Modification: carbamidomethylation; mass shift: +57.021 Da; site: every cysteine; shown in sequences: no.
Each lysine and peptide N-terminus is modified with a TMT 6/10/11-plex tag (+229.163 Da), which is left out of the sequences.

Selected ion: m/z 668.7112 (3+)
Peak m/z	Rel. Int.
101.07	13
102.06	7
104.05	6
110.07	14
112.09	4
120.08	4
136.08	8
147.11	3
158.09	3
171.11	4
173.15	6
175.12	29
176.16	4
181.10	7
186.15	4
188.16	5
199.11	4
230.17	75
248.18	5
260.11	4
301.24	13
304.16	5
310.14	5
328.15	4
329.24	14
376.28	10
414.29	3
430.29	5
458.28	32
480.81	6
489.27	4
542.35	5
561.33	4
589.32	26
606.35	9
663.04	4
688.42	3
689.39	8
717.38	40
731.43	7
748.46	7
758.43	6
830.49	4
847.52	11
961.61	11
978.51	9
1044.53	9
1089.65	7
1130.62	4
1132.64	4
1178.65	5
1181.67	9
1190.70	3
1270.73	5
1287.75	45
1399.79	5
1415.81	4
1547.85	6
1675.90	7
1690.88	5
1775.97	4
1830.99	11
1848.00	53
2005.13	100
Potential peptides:
- VEMQPTELVSKER - 99%
Molecular formula: C81[13C]8H152N20[15N]2O27S; Calculated monoisotopic mass: 2003.1127 Da; Error: -0.5 ppm; Backbone bonds with an ion: 11 of 12; Measured neutral mass: 2003.112 Da; Order not fixed by the main ion series: S10-K11
Annotation: {"y1 +R": 175.12, "y2 +E": 304.16, "y4 +SK": 748.46, "y5 +V": 847.52, "y6 2+ +L": 480.81, "y7 +E": 1089.65, "y8 +T": 1190.70, "y9 +P": 1287.75, "y10 +Q": 1415.81, "y12 +EM": 1675.90, "b1 +V": 329.24, "b2 +E": 458.28, "b3 +M": 589.32, "b4 +Q": 717.38, "b7 +PTE": 1044.53, "y1-NH3": 158.09, "y4-NH3": 731.43, "y5-NH3": 830.49, "y9-NH3": 1270.73, "a1": 301.24, "a2": 430.29, "a3": 561.33, "a4": 689.39, "precursor-NH3 3+": 663.04, "internal PTE-H2O": 310.14, "internal PTE": 328.15, "imm Q": 101.07, "imm E": 102.06, "imm M": 104.05, "imm R-NH3": 112.09, "intact tag": 230.17}

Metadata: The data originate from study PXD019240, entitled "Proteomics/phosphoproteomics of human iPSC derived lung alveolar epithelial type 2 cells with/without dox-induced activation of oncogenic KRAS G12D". Organism of origin: Homo sapiens. Recorded for this sample: strain: iPSC line with NKX2-1 GFP and SFTPC tdTomato reporters; material: iPSC-derived alveolar epithelial type 2 cells; genotype: doxycycline-inducible KRAS G12D in AAVS1; extract: whole proteome; tmt mix: doxycycline vs vehicle. enzyme=trypsin. Instrument used: Q Exactive HF-X. These are deconvoluted peaks, so an ion of higher charge, the precursor included, can appear at its 1+ m/z.